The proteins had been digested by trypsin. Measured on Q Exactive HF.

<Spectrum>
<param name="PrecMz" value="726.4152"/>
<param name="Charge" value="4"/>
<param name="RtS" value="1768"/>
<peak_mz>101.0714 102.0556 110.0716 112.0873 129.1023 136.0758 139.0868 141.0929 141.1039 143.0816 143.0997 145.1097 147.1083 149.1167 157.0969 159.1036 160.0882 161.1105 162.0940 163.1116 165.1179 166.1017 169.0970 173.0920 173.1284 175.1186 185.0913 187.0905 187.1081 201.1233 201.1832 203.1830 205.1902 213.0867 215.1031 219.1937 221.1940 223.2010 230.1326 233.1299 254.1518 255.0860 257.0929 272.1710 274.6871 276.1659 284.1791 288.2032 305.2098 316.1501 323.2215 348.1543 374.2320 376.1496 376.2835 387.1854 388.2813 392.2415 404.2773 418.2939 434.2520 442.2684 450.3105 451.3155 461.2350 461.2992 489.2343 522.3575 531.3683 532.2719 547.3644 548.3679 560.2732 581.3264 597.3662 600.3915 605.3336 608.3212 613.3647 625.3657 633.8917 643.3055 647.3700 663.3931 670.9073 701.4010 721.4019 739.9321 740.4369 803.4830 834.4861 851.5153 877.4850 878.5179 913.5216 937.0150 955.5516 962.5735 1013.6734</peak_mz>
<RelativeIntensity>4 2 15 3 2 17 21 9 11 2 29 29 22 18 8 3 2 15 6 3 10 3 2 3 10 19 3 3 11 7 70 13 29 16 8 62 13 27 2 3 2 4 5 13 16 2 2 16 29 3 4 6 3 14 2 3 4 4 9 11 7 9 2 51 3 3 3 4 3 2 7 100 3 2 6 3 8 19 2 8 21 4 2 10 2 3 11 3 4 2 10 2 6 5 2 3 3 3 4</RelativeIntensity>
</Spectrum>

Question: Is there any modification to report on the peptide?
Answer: Yes, it is modified: an iTRAQ 8-plex tag on the N-terminus, an iTRAQ 8-plex tag on K6 and an iTRAQ 8-plex tag on K18.

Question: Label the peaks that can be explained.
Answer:
136.0758	imm(Y)
274.6871	y2 2+
305.2098	intact tag
316.1501	internal TVD
376.1496	internal PDY
387.1854	internal ATVD
392.2415	b1
451.3155	y1
489.2343	internal PDYL
548.3679	y2
608.3212	b3
633.8917	b6 2+
663.3931	y3
721.4019	b4
739.9321	b8 2+
740.4369	b8 2+ isotope
834.4861	b5
877.4850	y5
913.5216	b11 2+

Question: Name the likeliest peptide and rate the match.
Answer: (itraq8)-STDILK(itraq8)PDYLATVDVDPK(itraq8) [almost certain, 99%]